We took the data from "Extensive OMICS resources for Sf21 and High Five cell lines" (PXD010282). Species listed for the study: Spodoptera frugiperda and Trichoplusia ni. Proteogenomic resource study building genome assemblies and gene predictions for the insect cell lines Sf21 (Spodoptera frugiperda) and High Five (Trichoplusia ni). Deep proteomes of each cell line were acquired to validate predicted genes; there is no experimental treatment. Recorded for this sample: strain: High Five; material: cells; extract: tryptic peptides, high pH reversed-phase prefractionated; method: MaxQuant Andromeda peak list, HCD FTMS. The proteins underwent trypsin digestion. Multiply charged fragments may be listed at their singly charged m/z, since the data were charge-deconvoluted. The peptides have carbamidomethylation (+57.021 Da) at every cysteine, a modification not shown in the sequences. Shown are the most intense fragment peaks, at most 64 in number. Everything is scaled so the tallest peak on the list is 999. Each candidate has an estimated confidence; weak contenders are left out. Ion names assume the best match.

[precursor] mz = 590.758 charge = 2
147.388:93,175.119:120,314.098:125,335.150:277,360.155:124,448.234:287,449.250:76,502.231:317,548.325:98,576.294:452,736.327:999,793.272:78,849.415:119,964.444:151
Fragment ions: [(175.12, "y1+ +R"), (335.15, "y2+ +C"), (448.23, "y3+ +I"), (576.29, "y4+ +Q"), (736.33, "y5+ +C"), (849.42, "y6+ +L"), (964.44, "y7+ +D"), (360.16, "y5-NH3++"), (314.10, "b3-H2O+")]
Best match: ESDLCQICR 0.99
Calculated mass: 1179.5012 Da
Intensity explained: 80%
Backbone bonds with an ion: 7 of 8
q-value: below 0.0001
Observed mass: 1179.501 Da
Order taken from the database: E1-S2